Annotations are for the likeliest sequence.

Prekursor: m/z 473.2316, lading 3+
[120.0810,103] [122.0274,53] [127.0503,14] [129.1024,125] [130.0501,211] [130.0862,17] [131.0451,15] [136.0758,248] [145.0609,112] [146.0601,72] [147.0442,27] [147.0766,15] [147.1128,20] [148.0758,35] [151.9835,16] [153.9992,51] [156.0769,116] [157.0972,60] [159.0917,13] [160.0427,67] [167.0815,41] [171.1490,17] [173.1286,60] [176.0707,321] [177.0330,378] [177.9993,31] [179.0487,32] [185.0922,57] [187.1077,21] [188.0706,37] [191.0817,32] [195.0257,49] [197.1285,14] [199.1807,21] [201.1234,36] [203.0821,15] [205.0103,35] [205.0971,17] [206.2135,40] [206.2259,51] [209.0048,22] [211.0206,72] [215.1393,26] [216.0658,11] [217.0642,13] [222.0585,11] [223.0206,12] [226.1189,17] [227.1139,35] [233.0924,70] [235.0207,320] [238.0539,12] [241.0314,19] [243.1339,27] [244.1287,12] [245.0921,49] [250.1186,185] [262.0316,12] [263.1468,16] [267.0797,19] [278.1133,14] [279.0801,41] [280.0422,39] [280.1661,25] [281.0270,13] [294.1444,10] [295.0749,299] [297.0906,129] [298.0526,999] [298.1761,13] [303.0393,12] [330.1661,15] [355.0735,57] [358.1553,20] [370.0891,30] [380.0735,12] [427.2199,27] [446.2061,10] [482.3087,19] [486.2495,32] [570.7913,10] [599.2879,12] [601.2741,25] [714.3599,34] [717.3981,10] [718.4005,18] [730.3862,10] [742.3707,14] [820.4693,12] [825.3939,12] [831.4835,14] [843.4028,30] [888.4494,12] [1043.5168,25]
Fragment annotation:
- y1+, 156.0769
- y2+, 227.1139
- y3+, 358.1553
- y4+, 486.2495
- y5+, 601.2741
- y6+, 714.3599
- y7+, 843.4028
- y9+, 1043.5168
- y10++, 570.7913
- b2+, 278.1133
- y7-H2O+, 825.3939
- a2+, 250.1186
- imm Y, 136.0758
Suggested sequence: NYPSLELDKMAH [strong]
PTMs: none; Chemical formula: C62H96N16O20S; Precursor mass error: +1.6 ppm; Backbone bonds with an ion: 9 of 11; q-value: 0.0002; From protein: Secretogranin-1 (CHGB, P05060); Protein's organism: Homo sapiens; Precursor neutral mass: 1416.673 Da; Termini: one end was not made by the enzyme; Order not fixed by the main ion series: N1-Y2, S4-L5

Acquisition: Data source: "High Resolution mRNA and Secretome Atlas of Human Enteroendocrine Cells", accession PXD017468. The biological source of the sample is Homo sapiens. The sample: material: organoid conditioned medium; treatment: forskolin; dose: 10 µM; time: 24 h secretion after 5 days differentiation; extract: 10 kDa filtrate, endogenous peptides. Enzyme used for proteolysis: trypsin. Spectra were recorded on Q Exactive HF using HCD fragmentation.